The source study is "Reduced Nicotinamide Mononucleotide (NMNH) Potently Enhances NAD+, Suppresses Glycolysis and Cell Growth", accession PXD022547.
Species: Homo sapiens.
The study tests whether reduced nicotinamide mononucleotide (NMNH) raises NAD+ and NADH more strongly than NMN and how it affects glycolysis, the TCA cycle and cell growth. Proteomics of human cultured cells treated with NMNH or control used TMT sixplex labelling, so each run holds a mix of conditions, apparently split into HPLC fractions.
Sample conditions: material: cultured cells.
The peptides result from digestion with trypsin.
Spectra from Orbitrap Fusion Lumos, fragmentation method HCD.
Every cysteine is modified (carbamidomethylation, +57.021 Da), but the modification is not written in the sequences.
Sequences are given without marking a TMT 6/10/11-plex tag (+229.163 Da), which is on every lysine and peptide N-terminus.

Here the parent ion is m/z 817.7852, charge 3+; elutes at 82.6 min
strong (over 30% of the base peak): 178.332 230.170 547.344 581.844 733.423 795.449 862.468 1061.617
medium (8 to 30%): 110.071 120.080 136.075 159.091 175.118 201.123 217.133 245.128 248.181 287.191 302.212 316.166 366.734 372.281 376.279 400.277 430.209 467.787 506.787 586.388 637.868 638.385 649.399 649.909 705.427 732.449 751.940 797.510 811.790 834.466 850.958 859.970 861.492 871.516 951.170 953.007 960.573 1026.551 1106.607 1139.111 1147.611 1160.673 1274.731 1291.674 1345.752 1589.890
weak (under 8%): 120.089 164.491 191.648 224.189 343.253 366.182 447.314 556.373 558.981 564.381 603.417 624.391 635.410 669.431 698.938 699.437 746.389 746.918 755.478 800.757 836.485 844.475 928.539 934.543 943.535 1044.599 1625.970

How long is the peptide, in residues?
17 residues long.

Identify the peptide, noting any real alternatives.
GIFWEPFANVTVEEAKR
ID confidence: 99%

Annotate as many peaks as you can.
175.118 y1; 603.417 y3; 302.212 y3++; 732.449 y4; 366.734 y4++; 861.492 y5; 960.573 y6; 1061.617 y7; 1160.673 y8; 1274.731 y9; 637.868 y9++; 1345.752 y10; 746.918 y11++; 1589.890 y12; 795.449 y12++; 859.970 y13++; 953.007 y14++; 1026.551 y15++; 287.191 b1; 400.277 b2; 547.344 b3; 733.423 b4; 862.468 b5; 1106.607 b7; 1291.674 b9; 1139.111 b16++; 586.388 y3-NH3; 844.475 y5-NH3; 943.535 y6-NH3; 1044.599 y7-NH3; 850.958 y13-H2O++; 372.281 a2; 705.427 a4; 811.790 parent-H2O+++; 201.123 internal VT; 217.133 internal PF-CO; 245.128 internal PF; 316.166 internal PFA; 430.209 internal PFAN; 120.080 immonium F; 159.091 immonium W; 230.170 whole tag

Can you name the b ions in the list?
b1, b2, b3, b4, b5, b7, b9 and b16.

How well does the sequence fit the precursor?
By calculation the m/z is 817.7861, which means an error of -1.1 ppm.

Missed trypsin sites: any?
The number of missed sites is 1: after K16.